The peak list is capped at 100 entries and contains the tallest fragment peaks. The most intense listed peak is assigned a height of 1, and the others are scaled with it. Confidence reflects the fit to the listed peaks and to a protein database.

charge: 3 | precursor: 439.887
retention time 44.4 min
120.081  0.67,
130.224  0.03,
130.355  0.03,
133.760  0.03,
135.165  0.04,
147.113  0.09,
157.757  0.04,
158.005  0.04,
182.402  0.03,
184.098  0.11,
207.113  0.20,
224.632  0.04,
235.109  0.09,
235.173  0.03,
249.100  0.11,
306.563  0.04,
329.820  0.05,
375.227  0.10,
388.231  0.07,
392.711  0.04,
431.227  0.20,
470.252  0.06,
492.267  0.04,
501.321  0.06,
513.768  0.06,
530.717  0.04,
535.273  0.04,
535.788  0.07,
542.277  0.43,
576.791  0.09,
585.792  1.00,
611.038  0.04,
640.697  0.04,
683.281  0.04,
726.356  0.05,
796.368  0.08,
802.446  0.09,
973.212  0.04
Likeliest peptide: FSGSHQDAIK[+100.0160]K - medium, 75% or FSGSHQDAIKK[+100.0160] - very low, 15%
Observed mass: 1316.639 Da
Annotated peaks, assuming the first:
imm(F): 120.08
y1: 147.11
a2: 207.11
b2: 235.11
y2: 375.23
y6-H2O++: 392.71
y7++: 470.25
y8++: 513.77
y9++: 542.28
y10-H2O++: 576.79
y10++: 585.79

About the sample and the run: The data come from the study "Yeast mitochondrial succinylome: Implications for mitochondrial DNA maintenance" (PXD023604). organism=Saccharomyces cerevisiae. Sample details: material: mitochondria (mitoplasts); genotype: wild type; extract: anti-succinyllysine enrichment. Digestion: trypsin. Instrument: LTQ Orbitrap Elite (fragmentation by HCD).